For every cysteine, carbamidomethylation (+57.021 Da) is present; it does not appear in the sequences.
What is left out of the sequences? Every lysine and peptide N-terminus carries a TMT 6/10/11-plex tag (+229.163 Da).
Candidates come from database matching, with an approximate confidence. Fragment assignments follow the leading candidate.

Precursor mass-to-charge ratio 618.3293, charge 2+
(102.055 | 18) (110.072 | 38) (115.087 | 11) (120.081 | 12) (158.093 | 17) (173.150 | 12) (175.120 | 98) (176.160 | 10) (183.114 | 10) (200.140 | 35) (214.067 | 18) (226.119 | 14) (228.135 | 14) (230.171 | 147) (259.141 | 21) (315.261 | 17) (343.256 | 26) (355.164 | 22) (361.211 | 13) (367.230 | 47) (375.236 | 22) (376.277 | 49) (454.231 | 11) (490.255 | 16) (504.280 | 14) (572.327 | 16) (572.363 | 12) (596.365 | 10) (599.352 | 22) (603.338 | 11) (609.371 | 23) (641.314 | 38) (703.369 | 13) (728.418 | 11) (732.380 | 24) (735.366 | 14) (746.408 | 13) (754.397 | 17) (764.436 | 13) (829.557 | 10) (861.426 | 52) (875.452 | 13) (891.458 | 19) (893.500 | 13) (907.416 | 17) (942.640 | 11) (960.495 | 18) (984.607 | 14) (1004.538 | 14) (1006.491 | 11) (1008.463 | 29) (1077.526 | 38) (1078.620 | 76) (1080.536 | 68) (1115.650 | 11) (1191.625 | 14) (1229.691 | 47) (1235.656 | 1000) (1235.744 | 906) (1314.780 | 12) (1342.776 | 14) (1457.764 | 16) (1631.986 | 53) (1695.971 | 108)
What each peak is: 102.055 is imm. E; 158.093 is y1-NH3; 175.120 is y1; 230.171 is whole tag; 259.141 is y2-NH3; 361.211 is b1; 375.236 is y3; 490.255 is b2; 504.280 is y4; 603.338 is b3; 732.380 is b4; 746.408 is y6; 861.426 is b5; 875.452 is y7; 960.495 is b6; 1235.656 is prec
Candidate peptides:
1. MELEEVTR (high)
Modifications: only the fixed ones
Elemental formula: C49[13C]4H91N12[15N]O18S
Calculated mass: 1234.6430 Da
Intensity explained: 42%
Bond coverage: 7 of 7
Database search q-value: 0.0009
Protein match: Sperm-associated antigen 1 (SPAG1, Q07617)
Residues: 729-736
Protein's organism: Homo sapiens

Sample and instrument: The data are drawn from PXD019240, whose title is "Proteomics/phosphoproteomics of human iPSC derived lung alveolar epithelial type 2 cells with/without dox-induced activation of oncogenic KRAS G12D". The sample under study is from Homo sapiens. The sample: strain: iPSC line with NKX2-1 GFP and SFTPC tdTomato reporters; material: iPSC-derived alveolar epithelial type 2 cells; genotype: doxycycline-inducible KRAS G12D in AAVS1; extract: whole proteome; tmt mix: doxycycline vs vehicle. Digestion enzyme: trypsin. Spectra from Q Exactive HF-X. Fragment m/z values are singly charged equivalents where a charge could be assigned, and as recorded otherwise.